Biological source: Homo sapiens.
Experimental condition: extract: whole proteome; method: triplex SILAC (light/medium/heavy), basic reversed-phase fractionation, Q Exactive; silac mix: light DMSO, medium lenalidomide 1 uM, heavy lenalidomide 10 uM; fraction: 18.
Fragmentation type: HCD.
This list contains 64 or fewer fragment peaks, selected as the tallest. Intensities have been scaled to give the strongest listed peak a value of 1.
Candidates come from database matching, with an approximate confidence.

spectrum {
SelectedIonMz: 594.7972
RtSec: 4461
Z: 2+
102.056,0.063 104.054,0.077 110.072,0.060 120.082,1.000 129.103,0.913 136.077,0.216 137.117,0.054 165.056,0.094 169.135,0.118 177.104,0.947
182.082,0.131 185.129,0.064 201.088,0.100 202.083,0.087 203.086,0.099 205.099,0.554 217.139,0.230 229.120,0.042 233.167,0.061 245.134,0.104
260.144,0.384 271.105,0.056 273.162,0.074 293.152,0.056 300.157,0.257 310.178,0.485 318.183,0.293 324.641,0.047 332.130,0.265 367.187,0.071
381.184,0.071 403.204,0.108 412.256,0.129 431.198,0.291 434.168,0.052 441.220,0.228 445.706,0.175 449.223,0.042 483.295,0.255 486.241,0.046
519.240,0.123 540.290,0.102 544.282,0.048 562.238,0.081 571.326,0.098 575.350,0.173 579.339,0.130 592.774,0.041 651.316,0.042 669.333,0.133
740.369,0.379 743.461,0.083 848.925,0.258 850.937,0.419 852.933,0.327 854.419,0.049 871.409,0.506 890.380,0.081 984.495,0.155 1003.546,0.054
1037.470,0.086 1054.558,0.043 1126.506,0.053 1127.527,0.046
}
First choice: GFIMAEVMKY
How sure: 99%
Modifications: none
Formula: C55H85N11O14S2
Precursor mass error: +6.7 ppm
Matched intensity: 60%
Bond coverage: 8 of 9
Protein match: Obg-like ATPase 1 (OLA1, Q9NTK5)
Position in protein: 341-350
Protein's organism: Homo sapiens
Measured neutral mass: 1187.580 Da
Ions assigned:
| m/z | ion |
|---|---|
| 182.082 | y1 |
| 310.178 | y2 |
| 441.220 | y3 |
| 540.290 | y4 |
| 669.333 | y5 |
| 740.369 | y6 |
| 871.409 | y7 |
| 984.495 | y8 |
| 205.099 | b2 |
| 318.183 | b3 |
| 449.223 | b4 |
| 293.152 | y2-NH3 |
| 651.316 | y5-H2O |
| 177.104 | a2 |
| 201.088 | int. AE |
| 203.086 | int. MA |
| 217.139 | int. IM-CO |
| 229.120 | int. EV |
| 245.134 | int. IM |
| 260.144 | int. MK |
| 300.157 | int. AEV |
| 332.130 | int. MAE |
| 431.198 | int. MAEV |
| 102.056 | Imm-E |
| 104.054 | Imm-M |
| 120.082 | Imm-F |
| 136.077 | Imm-Y |